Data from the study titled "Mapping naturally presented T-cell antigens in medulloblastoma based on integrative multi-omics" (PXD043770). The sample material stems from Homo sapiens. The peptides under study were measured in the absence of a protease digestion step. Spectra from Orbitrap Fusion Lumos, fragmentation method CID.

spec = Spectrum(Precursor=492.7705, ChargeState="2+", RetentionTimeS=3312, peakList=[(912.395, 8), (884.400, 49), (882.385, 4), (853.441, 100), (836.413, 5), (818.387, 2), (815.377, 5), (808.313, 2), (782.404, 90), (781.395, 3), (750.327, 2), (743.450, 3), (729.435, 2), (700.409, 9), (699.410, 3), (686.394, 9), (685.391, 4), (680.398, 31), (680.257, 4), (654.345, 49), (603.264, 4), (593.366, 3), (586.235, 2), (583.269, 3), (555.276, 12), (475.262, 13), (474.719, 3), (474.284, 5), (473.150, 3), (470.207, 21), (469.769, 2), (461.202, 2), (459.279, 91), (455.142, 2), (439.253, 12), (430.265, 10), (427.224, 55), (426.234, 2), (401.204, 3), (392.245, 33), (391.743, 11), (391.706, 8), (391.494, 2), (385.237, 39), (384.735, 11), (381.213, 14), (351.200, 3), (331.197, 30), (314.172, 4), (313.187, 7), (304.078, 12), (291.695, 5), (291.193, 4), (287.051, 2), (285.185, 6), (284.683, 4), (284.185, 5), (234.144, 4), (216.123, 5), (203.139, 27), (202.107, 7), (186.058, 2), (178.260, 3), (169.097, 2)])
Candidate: LPSQEVQAL
Posterior probability: 0.99
Lower-ranked matches: none
Mods: none; Chemical formula: C43H73N11O15; Matched intensity: 38%; Bond coverage: 5 of 8; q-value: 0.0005; Taxon: Homo sapiens
Assigned peaks:
m/z 203.139: y2
m/z 331.197: y3
m/z 430.265: y4
m/z 426.234: b4
m/z 555.276: b5
m/z 654.345: b6
m/z 782.404: b7
m/z 853.441: b8
m/z 313.187: y3-H2O
m/z 314.172: y3-NH3
m/z 836.413: b8-NH3